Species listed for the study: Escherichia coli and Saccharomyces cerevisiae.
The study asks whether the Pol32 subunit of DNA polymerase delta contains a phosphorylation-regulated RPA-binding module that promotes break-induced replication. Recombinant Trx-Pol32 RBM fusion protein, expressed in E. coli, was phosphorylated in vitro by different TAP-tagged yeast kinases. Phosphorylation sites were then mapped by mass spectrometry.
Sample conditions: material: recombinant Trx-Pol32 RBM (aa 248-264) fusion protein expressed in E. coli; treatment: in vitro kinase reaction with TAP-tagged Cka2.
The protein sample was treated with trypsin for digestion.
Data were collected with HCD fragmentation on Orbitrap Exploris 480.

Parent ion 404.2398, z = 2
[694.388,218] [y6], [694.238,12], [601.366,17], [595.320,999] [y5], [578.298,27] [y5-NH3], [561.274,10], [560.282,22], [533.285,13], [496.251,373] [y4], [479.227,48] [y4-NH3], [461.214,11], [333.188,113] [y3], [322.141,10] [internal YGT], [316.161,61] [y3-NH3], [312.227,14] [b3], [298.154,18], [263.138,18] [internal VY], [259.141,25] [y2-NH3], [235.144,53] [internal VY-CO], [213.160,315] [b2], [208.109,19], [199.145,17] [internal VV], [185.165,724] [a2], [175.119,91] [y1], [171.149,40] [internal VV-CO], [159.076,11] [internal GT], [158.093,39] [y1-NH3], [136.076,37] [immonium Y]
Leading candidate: IVVYGTR (prob. 0.99)
Modifications: none | Elemental formula: C37H62N10O10 | Calculated monoisotopic mass: 806.4650 Da | Precursor error: +0.0 ppm | Share of listed intensity explained: 96% | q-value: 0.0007 | Protein: cAMP-activated global transcriptional regulator CRP (crp, P0ACK0) | Protein positions: 204-210 | Cleavage: one end was not made by the enzyme